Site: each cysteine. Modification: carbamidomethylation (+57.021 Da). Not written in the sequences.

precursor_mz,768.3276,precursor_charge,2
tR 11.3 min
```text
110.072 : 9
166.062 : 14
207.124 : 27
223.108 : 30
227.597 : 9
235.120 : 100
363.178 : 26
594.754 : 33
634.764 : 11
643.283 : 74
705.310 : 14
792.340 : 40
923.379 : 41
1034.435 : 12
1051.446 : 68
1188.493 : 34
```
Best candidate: SYPHQMSGGQCQR [99%]
Chemical formula: C61H94N22O21S2 | Monoisotopic mass: 1534.6405 Da | Backbone bonds with an ion: 6 of 12 | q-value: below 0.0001 | From protein: ABC transporter related protein (Pden_1668, A1B2M1) | Position in protein: 149-161 | Neutral mass: 1534.641 Da
Fragment annotation: y_6 = 705.310, y_7 = 792.340, y_8 = 923.379, y_9 = 1051.446, y_10 = 1188.493, y_10++ = 594.754, y_11++ = 643.283, y_11-NH3++ = 634.764, a_2 = 223.108, internal-PH-CO = 207.124, internal-PH = 235.120, internal-PHQ = 363.178, imm. H = 110.072

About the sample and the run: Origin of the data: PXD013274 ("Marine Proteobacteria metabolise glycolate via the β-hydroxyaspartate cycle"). The analysed material came from Paracoccus denitrificans PD1222. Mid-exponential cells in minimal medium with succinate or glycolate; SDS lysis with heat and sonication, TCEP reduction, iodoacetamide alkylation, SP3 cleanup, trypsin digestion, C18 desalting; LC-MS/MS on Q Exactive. Sample details: strain: PD1222; material: cells; time: mid-exponential phase; extract: SDS lysate, tryptic peptides (SP3). Peptides were generated by digestion with trypsin. The peptides were measured on Q Exactive.